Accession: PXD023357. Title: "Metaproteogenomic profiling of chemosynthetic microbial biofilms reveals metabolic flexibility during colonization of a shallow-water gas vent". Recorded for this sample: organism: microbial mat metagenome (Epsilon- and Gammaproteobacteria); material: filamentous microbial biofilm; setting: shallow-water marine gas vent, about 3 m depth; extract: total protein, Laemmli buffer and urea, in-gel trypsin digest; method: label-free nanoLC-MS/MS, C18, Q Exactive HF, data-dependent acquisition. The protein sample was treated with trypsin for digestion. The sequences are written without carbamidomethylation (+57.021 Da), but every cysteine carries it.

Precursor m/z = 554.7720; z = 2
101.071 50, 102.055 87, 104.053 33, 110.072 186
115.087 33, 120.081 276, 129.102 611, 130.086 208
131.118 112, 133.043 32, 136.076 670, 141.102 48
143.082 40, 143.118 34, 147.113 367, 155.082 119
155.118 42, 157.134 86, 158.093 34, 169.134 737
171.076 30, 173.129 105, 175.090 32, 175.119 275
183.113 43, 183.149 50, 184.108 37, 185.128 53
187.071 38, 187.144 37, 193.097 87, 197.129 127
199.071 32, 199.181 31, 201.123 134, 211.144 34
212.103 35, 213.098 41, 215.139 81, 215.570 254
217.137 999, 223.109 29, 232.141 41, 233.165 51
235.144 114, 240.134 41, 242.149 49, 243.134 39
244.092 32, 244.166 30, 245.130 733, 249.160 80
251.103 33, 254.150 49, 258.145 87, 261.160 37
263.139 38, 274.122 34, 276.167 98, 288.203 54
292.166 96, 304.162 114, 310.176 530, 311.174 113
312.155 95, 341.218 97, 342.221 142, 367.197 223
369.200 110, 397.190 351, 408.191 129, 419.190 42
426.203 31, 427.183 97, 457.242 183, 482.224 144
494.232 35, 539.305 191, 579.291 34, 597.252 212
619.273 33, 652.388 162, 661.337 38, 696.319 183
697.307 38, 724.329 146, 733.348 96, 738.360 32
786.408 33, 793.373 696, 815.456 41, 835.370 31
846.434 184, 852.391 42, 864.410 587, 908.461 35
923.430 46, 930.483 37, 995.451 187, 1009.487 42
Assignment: IMAPVDN(deam)GYK, probability 0.99
Mass error: +2.2 ppm | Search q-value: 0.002
Peak identities: [(104.053, "Imm-M"), (129.102, "y1-H2O"), (130.086, "y1-NH3"), (136.076, "Imm-Y"), (147.113, "y1"), (169.134, "int. PV-CO"), (197.129, "int. PV"), (217.137, "a2"), (245.130, "b2"), (292.166, "y2-H2O"), (310.176, "y2"), (312.155, "int. PVD"), (367.197, "y3"), (397.190, "y7++"), (427.183, "int. PVDN(deam)"), (482.224, "y4"), (597.252, "y5"), (696.319, "y6"), (724.329, "b7-H2O"), (793.373, "y7"), (864.410, "y8"), (995.451, "y9")]